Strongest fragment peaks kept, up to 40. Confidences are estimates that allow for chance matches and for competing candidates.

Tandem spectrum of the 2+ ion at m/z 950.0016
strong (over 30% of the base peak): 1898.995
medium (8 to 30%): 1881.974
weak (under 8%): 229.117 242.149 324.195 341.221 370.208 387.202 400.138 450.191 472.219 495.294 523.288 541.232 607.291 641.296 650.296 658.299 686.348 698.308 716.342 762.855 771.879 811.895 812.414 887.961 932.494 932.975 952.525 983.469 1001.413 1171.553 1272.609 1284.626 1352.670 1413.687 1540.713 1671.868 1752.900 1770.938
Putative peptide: QVLQAGC(+57.02)SRPWQEVLK - 0.90
Calculated mass: 1897.9833 Da
Precursor mass error: +2.8 ppm
Share of listed intensity explained: 63%
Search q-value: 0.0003
Order not fixed by the main ion series: Q4-E13, V14-L15
Peak annotations: 1671.87 y14, 1770.94 y15, 341.22 b3, 1540.71 b13, 1752.90 b15, 1413.69 y12-NH3, 324.20 b3-NH3, 523.29 b5-NH3, 983.47 b9-NH3, 811.90 b14-NH3++, 1899.00 parent

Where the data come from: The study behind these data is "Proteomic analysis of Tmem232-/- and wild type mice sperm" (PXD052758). The sample under study is from Mus musculus. Conditions of this sample: material: sperm from caudal epididymis; time: 8 weeks old; multiplexed genotypes: Tmem232 knockout and wild type. The protein sample was treated with trypsin for digestion. The experiment used timsTOF Pro as its mass spectrometer. Fragments with a clear isotope pattern were recalculated as singly charged ions.